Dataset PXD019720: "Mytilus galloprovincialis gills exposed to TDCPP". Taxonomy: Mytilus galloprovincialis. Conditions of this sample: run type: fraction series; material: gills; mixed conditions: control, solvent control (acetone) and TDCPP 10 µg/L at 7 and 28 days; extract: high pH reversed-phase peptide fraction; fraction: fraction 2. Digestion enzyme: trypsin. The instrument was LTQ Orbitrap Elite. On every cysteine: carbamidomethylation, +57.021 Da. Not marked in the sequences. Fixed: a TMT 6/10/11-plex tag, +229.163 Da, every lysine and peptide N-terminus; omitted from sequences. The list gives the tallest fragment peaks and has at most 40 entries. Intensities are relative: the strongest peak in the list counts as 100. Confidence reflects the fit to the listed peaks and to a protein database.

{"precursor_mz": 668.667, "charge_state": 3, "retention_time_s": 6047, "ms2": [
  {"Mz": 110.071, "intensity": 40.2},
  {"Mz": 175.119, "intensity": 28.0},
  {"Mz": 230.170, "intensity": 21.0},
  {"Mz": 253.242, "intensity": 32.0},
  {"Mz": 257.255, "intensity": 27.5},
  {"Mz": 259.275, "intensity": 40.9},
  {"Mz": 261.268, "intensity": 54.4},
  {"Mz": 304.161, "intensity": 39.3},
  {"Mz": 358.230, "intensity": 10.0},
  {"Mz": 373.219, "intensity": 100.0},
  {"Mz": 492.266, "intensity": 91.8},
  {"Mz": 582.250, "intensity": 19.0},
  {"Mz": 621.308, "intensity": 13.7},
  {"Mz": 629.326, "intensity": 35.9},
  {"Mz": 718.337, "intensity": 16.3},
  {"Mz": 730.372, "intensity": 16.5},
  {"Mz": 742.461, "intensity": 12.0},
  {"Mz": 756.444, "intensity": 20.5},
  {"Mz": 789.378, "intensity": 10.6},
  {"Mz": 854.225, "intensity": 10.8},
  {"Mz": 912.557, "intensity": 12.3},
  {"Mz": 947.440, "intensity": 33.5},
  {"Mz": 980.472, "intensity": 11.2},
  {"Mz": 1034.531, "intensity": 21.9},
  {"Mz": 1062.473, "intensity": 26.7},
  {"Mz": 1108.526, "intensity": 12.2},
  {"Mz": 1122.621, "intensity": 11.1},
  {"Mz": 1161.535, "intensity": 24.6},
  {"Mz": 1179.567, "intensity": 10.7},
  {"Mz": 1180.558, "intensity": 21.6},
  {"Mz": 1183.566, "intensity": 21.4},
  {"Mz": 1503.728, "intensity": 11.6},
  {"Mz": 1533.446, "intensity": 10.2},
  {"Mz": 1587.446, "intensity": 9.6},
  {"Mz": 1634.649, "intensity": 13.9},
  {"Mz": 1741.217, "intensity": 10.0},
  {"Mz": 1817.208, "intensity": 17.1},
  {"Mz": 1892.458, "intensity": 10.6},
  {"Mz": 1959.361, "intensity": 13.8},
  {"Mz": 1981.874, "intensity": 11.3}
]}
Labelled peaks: 175.119 is y1, 373.219 is y3, 718.337 is y6, 789.378 is y7, 947.440 is y9, 1062.473 is y10, 1161.535 is y11, 492.266 is b2, 629.326 is b3, 730.372 is b4, 110.071 is imm. H, 230.170 is whole tag
Best match: FDHTIVDGTATEDPTR (high)
Theoretical neutral mass: 2002.9799 Da; Share of listed intensity explained: 47%; Backbone bonds with an ion: 10 of 15; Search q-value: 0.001; From protein: Eukaryotic translation initiation factor 3 subunit C (MGAL_10B020145, A0A8B6D4L3)
Looks chimeric with: QLGLDYDER, 2+, precursor 669.35. Ions: 304.161 is y2, 582.250 is y4, 756.444 is b5, 980.472 is y8, 1034.531 is b7